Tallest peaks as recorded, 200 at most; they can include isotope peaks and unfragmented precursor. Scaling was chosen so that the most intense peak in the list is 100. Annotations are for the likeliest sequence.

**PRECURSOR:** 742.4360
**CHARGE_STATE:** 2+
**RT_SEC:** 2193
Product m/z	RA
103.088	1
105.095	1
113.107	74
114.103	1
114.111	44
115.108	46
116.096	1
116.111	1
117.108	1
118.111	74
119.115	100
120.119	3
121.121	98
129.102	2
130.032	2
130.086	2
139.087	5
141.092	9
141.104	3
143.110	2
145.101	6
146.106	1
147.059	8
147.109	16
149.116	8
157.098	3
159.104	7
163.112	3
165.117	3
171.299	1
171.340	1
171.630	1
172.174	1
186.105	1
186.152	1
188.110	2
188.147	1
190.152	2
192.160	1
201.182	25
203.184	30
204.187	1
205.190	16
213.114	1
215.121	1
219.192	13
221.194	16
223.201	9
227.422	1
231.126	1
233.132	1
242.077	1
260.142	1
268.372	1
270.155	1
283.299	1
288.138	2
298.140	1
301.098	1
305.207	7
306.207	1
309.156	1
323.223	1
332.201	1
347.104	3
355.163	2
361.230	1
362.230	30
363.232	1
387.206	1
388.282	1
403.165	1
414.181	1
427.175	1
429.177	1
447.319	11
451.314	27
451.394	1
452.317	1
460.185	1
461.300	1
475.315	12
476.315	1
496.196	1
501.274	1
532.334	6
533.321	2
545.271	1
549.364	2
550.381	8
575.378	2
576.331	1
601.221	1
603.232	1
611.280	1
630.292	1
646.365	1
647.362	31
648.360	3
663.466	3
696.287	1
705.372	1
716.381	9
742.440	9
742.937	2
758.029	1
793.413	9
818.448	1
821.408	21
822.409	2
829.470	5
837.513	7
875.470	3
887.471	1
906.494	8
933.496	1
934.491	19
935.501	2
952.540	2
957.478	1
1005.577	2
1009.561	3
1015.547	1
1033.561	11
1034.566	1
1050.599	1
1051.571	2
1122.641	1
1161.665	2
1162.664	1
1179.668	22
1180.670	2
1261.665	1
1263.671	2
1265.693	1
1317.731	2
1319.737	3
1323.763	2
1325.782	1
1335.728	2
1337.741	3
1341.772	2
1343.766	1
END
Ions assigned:
- 451.31: y1
- 550.38: y2
- 663.47: y3
- 837.51: y4
- 952.54: y5
- 1009.56: y6
- 1122.64: y7
- 362.23: b1
- 475.32: b2
- 532.33: b3
- 647.36: b4
- 821.41: b5
- 934.49: b6
- 1033.56: b7
- 1015.55: b7-H2O
- 447.32: a2
- 793.41: a5
- 906.49: a6
- 742.44: precursor^2+
- 387.21: int(C[Propionamide]LV)
- 460.19: int(LGDC[Propionamide])
- 113.11: reporter ion
- 114.10: reporter ion
- 114.11: reporter ion
- 115.11: reporter ion
- 116.11: reporter ion
- 117.11: reporter ion
- 118.11: reporter ion
- 119.12: reporter ion
- 120.12: reporter ion
- 121.12: reporter ion
- 363.23: b1 M+1
- 452.32: y1 M+1
- 476.32: b2 M+1
- 648.36: b4 M+1
- 742.94: precursor^2+ M+1
- 822.41: b5 M+1
- 935.50: b6 M+1
- 1034.57: b7 M+1
Proposed peptide: [iTRAQ8plex]-GLGDC[Propionamide]LVK[iTRAQ8plex] (very likely, 90%)
Elemental formula: C51[13C]14H114N16[15N]2O18S | Monoisotopic mass: 1482.8690 Da | Share of listed intensity explained: 67% | Cleavages seen: 7 of 7 | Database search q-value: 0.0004 | Stretches of unproven order: none

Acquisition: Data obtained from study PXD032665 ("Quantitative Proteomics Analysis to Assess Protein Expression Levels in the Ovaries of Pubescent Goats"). The sample originates from Capra hircus. Experimental condition: strain: Anhui white goat; material: ovary; itraq mix: prepubertal and pubertal ovaries. The proteins underwent trypsin digestion. The instrument used was Q Exactive HF.